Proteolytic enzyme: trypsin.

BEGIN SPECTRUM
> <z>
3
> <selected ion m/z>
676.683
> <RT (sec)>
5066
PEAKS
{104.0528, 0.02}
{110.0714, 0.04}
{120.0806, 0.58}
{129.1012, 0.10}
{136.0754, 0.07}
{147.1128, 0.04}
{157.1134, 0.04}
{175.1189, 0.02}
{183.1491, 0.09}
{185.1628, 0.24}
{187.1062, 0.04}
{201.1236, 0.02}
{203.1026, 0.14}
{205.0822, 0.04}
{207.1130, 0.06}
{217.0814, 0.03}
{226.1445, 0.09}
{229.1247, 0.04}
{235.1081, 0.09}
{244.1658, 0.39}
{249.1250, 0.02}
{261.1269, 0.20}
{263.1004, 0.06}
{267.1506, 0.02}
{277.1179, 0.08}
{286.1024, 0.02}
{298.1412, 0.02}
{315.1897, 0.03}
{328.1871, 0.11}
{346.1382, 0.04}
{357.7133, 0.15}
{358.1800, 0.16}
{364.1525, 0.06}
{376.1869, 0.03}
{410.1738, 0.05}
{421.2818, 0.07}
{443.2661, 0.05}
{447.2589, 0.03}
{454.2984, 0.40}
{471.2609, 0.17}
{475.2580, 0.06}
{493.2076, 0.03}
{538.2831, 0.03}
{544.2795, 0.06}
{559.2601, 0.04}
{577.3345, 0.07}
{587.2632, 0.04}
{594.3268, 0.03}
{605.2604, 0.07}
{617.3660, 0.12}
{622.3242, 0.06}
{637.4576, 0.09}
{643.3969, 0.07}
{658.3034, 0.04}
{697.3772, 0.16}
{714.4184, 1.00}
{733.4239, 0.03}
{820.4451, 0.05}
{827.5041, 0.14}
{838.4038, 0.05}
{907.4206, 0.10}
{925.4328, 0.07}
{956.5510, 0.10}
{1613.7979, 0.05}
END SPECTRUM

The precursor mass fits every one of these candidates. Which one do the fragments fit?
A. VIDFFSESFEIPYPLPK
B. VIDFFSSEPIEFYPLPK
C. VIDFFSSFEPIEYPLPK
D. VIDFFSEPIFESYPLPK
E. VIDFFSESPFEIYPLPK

A, i.e. VIDFFSESFEIPYPLPK. Matching b and y ions: 13 for A, 8 for B, 8 for C, 8 for D and 9 for E.

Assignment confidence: 0.99
Peak identities: 120.0806 [F immonium], 129.1012 [y1-H2O], 136.0754 [Y immonium], 147.1128 [y1], 185.1628 [a2], 207.1130 [internal FS-CO], 217.0814 [internal SE], 235.1081 [internal FS], 244.1658 [y2], 249.1250 [internal FE-CO], 263.1004 [internal DF], 277.1179 [internal FE], 328.1871 [b3], 346.1382 [internal FSE-H2O], 357.7133 [y6++], 364.1525 [internal FSE], 376.1869 [internal IDF], 410.1738 [internal DFF], 447.2589 [a4], 454.2984 [y4], 471.2609 [internal IPYP], 475.2580 [b4], 594.3268 [a5], 617.3660 [y5], 622.3242 [b5], 714.4184 [y6], 827.5041 [y7], 838.4038 [b7], 907.4206 [b8-H2O], 925.4328 [b8], 956.5510 [y8]